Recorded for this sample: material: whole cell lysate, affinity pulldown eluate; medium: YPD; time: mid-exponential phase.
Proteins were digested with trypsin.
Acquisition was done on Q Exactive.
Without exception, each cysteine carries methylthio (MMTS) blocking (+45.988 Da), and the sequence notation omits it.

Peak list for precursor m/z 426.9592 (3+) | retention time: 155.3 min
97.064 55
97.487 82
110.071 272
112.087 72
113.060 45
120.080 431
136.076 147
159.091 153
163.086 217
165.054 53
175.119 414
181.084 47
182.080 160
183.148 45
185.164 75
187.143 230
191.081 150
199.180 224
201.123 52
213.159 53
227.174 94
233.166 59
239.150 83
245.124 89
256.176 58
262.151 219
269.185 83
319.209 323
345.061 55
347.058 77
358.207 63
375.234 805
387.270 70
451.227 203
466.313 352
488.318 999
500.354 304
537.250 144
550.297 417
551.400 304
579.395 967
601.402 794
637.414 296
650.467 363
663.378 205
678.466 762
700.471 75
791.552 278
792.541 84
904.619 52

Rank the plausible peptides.
* VRPLLVLLLSR [99%]

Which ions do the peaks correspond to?
* 112.087 = imm. R-NH3
* 120.080 = b2-NH3^2
* 175.119 = y1
* 185.164 = internal LV-CO
* 199.180 = internal LL-CO
* 201.123 = internal LS
* 213.159 = internal LV
* 227.174 = internal LL
* 239.150 = b2-NH3
* 245.124 = y2-NH3
* 256.176 = b2
* 262.151 = y2
* 358.207 = y3-NH3
* 375.234 = y3
* 387.270 = b7-H2O^2
* 466.313 = b4
* 488.318 = y4
* 500.354 = b9-H2O^2
* 551.400 = a5
* 579.395 = b5
* 601.402 = y5
* 650.467 = a6
* 678.466 = b6
* 700.471 = y6
* 791.552 = b7

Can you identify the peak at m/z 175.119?
m/z 175.119 = y1; the last residue (R), charge 1+.

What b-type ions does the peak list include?
b2, b4, b5, b6 and b7.

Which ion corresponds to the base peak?
Peak m/z 488.318 -> y4: the last 4 residues (LLSR), charge 1+.

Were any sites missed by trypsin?
No, none.